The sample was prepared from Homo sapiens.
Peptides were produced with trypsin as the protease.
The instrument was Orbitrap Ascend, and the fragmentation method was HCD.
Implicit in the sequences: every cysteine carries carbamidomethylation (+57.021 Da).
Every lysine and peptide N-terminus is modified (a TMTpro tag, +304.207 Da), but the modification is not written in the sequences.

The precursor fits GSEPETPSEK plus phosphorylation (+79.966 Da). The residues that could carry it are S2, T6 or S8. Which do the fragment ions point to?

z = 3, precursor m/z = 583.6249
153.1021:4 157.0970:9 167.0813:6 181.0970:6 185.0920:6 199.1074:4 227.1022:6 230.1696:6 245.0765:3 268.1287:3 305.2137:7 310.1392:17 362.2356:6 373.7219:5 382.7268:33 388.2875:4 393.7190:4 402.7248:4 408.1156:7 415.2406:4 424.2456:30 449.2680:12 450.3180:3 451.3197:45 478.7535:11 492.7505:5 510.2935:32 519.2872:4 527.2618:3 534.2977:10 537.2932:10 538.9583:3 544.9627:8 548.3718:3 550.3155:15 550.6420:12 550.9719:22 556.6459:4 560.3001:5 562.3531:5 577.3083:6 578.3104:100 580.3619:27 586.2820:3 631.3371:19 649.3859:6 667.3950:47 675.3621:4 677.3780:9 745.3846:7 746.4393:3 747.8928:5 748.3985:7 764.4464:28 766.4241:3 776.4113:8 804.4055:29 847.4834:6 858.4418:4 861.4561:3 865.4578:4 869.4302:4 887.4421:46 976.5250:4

The peptide is GSEPET[Phospho]PSEK; the site is T6. The assignment to T6 agrees with y4(2+) at 382.7268, y3 at 667.3950 and y4 at 764.4464, while the assignment to S8 does not. b2 at 449.2680, b3 at 578.3104 and b5 at 804.4055 will fit T6 but will not fit S2.

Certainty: 99%
Explained peaks: 451.3197: y1; 580.3619: y2; 667.3950: y3; 764.4464: y4; 382.7268: y4(2+); 586.2820: y7(2+); 362.2356: b1; 449.2680: b2; 578.3104: b3; 675.3621: b4; 804.4055: b5; 562.3531: y2-H2O; 649.3859: y3-H2O; 746.4393: y4-H2O; 373.7219: y4-H2O(2+); 847.4834: y5-H3PO4; 424.2456: y5-H3PO4(2+); 976.5250: y6-H3PO4; 537.2932: y7-H3PO4(2+); 560.3001: b3-H2O; 887.4421: b6-H3PO4; 550.3155: a3; 776.4113: a5; 157.0970: int(PS-CO); 167.0813: int(PS-H2O); 185.0920: int(PS); 199.1074: int(EP-CO); 227.1022: int(EP); 408.1156: int(PET[Phospho]); 305.2137: whole tag